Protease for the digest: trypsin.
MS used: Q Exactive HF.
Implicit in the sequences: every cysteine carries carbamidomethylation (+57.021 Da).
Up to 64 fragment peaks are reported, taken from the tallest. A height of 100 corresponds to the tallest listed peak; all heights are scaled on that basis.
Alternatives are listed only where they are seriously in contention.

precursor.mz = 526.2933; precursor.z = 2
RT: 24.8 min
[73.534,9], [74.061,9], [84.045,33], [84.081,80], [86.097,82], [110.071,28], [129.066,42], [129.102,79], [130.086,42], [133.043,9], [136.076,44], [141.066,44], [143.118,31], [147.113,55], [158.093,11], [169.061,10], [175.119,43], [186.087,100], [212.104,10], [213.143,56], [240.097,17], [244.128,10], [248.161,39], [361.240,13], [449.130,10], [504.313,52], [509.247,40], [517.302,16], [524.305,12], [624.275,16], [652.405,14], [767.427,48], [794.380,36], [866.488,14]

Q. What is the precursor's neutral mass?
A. 1050.572 Da, i.e. (m/z − 1.00728) × 2.

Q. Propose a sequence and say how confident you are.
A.
1. ANVDKYITK: near certain

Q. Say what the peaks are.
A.
- 147.11: y1
- 248.16: y2
- 361.24: y3
- 524.31: y4
- 652.41: y5
- 767.43: y6
- 866.49: y7
- 186.09: b2
- 129.10: y1-H2O
- 130.09: y1-NH3
- 169.06: b2-NH3
- 158.09: a2
- 244.13: internal-DK
- 74.06: immonium T
- 84.08: immonium K-NH3
- 86.10: immonium L/I
- 136.08: immonium Y